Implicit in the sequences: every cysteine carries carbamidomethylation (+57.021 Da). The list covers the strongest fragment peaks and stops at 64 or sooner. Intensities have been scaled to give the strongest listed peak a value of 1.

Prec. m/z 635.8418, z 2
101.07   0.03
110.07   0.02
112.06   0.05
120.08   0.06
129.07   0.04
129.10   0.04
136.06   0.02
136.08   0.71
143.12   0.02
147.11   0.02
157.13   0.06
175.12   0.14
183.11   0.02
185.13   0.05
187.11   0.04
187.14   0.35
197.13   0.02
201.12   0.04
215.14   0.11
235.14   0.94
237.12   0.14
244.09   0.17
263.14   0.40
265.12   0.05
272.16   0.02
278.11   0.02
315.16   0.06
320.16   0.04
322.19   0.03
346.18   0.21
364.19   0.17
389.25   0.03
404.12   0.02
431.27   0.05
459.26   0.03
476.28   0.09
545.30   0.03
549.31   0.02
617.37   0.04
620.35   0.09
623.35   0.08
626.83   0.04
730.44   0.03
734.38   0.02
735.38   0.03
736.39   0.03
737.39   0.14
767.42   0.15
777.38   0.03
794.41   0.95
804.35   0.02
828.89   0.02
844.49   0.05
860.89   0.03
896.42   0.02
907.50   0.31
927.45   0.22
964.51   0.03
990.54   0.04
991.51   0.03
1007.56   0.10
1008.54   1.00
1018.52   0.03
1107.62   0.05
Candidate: YVTIGNFSTLR
Est. probability: 99%
Alternative assignments: none
Elemental formula: C58H91N15O17
Precursor mass error: -2.1 ppm
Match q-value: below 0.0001
Precursor neutral mass: 1269.669 Da
Annotation:
101.07   0.03 = unassigned
110.07   0.02 = unassigned
112.06   0.05 = unassigned
120.08   0.06 = immonium F
129.07   0.04 = unassigned
129.10   0.04 = unassigned
136.06   0.02 = unassigned
136.08   0.71 = immonium Y
143.12   0.02 = unassigned
147.11   0.02 = unassigned
157.13   0.06 = unassigned
175.12   0.14 = y1
183.11   0.02 = int(VT-H2O)
185.13   0.05 = unassigned
187.11   0.04 = unassigned
187.14   0.35 = int(TI-CO)
197.13   0.02 = int(TI-H2O)
201.12   0.04 = int(VT)
215.14   0.11 = int(TI)
235.14   0.94 = a2
237.12   0.14 = unassigned
244.09   0.17 = unassigned
263.14   0.40 = b2
265.12   0.05 = unassigned
272.16   0.02 = int(TIG)
278.11   0.02 = unassigned
315.16   0.06 = unassigned
320.16   0.04 = unassigned
322.19   0.03 = unassigned
346.18   0.21 = b3-H2O
364.19   0.17 = b3
389.25   0.03 = y3
404.12   0.02 = unassigned
431.27   0.05 = unassigned
459.26   0.03 = b4-H2O
476.28   0.09 = y4
545.30   0.03 = y10-H2O++
549.31   0.02 = unassigned
617.37   0.04 = unassigned
620.35   0.09 = unassigned
623.35   0.08 = y5
626.83   0.04 = prec-H2O++
730.44   0.03 = unassigned
734.38   0.02 = unassigned
735.38   0.03 = unassigned
736.39   0.03 = unassigned
737.39   0.14 = y6
767.42   0.15 = unassigned
777.38   0.03 = unassigned
794.41   0.95 = y7
804.35   0.02 = unassigned
828.89   0.02 = unassigned
844.49   0.05 = unassigned
860.89   0.03 = unassigned
896.42   0.02 = unassigned
907.50   0.31 = y8
927.45   0.22 = unassigned
964.51   0.03 = unassigned
990.54   0.04 = y9-H2O
991.51   0.03 = y9-NH3
1007.56   0.10 = unassigned
1008.54   1.00 = y9
1018.52   0.03 = unassigned
1107.62   0.05 = y10
Likely also present: AGDVCFAQVFR (2+, m/z 635.30): 129.07 (b2); 244.09 (b3); 322.19 (y2); 620.35 (y5); 767.42 (y6); 927.45 (y7)

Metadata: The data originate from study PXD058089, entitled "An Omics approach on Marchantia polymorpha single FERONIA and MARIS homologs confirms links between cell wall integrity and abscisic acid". This one is from Marchantia polymorpha. Recorded for this sample: run type: fraction series; material: thallus with rhizoids; pooled conditions: Tak-1, Tak-2, Mpfer-1, Mpmri-1; extract: strong cation exchange fractionation; fraction: SCX fraction 8. The proteins had been digested by trypsin. Fragmentation by HCD; spectra measured on Q Exactive Plus.